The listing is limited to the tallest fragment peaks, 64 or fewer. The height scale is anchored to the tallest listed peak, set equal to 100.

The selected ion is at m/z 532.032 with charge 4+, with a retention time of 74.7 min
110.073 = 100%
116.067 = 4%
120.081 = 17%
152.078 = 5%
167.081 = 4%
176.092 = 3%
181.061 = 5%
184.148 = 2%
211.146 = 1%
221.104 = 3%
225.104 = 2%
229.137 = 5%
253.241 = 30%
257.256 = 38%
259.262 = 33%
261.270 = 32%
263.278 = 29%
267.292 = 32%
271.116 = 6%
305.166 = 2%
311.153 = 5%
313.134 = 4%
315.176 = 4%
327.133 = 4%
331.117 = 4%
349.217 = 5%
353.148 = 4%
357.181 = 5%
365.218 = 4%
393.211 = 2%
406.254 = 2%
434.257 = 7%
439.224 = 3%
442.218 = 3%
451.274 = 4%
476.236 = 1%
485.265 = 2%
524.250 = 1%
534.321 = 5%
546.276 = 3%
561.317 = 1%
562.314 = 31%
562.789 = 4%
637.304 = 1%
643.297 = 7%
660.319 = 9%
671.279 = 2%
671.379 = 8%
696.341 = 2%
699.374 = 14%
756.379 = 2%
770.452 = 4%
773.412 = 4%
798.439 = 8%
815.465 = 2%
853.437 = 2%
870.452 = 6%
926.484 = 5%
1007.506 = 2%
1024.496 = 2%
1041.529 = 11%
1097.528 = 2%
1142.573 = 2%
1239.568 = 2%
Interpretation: [TMTpro]-EQHVQDTIPINSHFR (near certain)
Elemental formula: C87[13C]7H146N26[15N]2O28; Calculated mass: 2124.1037 Da; Share of listed intensity explained: 44%; Neutral mass: 2124.099 Da; Residues the ladder does not order: Q5-D6, S12-R15
Assignments:
110.07: H immonium
120.08: F immonium
434.26: b1
442.22: y3-NH3
534.32: a2
546.28: y4
562.31: b2
562.79: b7-H2O++
643.30: y5-NH3
660.32: y5
671.38: a3
696.34: int. PINSHF
699.37: b3
756.38: y6-NH3
773.41: y6
798.44: b4
853.44: y7-NH3
870.45: y7
1024.50: b6-NH3
1041.53: b6
1142.57: b7

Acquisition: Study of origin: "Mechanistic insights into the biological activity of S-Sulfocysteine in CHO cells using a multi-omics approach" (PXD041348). Material from Cricetulus griseus was analysed. Conditions of this sample: run type: fraction series; strain: CHO-K1 GS; material: cells; extract: tryptic peptides, high pH reversed-phase fraction; fraction: fraction 2. The protease used was trypsin. Source instrument: timsTOF Pro.